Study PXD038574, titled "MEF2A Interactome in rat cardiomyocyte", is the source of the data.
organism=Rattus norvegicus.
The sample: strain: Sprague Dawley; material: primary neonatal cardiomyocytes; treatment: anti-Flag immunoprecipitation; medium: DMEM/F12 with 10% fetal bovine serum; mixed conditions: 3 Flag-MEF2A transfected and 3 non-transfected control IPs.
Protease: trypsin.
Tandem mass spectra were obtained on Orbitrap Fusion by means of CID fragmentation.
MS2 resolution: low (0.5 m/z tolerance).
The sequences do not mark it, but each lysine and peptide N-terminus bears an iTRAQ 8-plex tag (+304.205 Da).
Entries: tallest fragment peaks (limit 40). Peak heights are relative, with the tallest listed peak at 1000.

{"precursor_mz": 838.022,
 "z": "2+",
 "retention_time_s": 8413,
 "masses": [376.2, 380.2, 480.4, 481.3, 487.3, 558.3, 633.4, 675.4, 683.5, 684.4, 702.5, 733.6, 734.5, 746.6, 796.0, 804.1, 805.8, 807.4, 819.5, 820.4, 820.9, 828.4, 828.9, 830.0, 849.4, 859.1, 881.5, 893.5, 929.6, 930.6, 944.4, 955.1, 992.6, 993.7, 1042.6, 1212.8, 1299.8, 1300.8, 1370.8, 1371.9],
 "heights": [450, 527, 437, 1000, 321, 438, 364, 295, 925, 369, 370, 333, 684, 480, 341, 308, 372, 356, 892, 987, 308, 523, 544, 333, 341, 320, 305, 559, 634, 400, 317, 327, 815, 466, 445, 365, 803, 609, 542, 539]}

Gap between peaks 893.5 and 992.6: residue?
The match is valine (V): gap 99.1, residue mass 99.1.

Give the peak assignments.
376.2 b1; 633.4 b4; 683.5 y6; 684.4 y6 M+1; 746.6 b5; 828.9 precursor-H2O++; 893.5 b6; 929.6 y8; 930.6 y8 M+1; 992.6 b7; 993.7 b7 M+1; 1042.6 y9; 1212.8 y11; 1299.8 y12; 1300.8 y12 M+1

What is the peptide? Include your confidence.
{"ASGLLFVPNILAR": "99%"}

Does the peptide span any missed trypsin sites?
None.

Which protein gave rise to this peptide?
Endonuclease (Endog, A6JTV7), residues 270 to 282.

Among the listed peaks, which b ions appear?
b1, b4, b5, b6 and b7.